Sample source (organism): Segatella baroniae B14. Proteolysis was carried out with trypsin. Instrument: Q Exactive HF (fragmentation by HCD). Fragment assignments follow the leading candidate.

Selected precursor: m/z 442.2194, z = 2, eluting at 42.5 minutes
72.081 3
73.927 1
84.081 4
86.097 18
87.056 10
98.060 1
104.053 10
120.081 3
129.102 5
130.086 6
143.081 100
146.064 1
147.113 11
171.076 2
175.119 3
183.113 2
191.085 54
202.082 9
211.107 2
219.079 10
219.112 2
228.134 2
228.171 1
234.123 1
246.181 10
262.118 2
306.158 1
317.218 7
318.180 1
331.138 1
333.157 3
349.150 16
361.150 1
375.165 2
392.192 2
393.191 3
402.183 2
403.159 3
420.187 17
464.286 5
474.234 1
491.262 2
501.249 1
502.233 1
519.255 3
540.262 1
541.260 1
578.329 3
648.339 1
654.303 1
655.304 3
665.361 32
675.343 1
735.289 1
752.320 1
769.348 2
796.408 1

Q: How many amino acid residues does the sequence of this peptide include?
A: Residue count: 8.

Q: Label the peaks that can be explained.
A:
m/z 191.085: a2
m/z 665.361: y6
m/z 420.187: int SNFA
m/z 349.150: int SNF
m/z 147.113: y1
m/z 104.053: imm M
m/z 219.079: b2
m/z 87.056: imm N
m/z 246.181: y2
m/z 317.218: y3
m/z 130.086: y1-NH3
m/z 129.102: y1-H2O
m/z 464.286: y4
m/z 84.081: imm K-NH3
m/z 578.329: y5
m/z 333.157: int NFA
m/z 120.081: imm F
m/z 72.081: imm V
m/z 228.171: y2-H2O
m/z 796.408: y7
m/z 331.138: int SNF-H2O
m/z 648.339: y6-NH3
m/z 318.180: int FAV

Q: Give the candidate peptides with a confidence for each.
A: SMSNFAVK (near certain, 99%)

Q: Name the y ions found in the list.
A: y1, y2, y3, y4, y5, y6 and y7.

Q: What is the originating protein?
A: Exo-1,4-beta glucosidase (PBR_0352, D8DY03), residues 650 to 657.

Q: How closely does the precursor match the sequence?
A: Calc. m/z 442.2207, error -3.0 ppm.

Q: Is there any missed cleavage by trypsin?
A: No.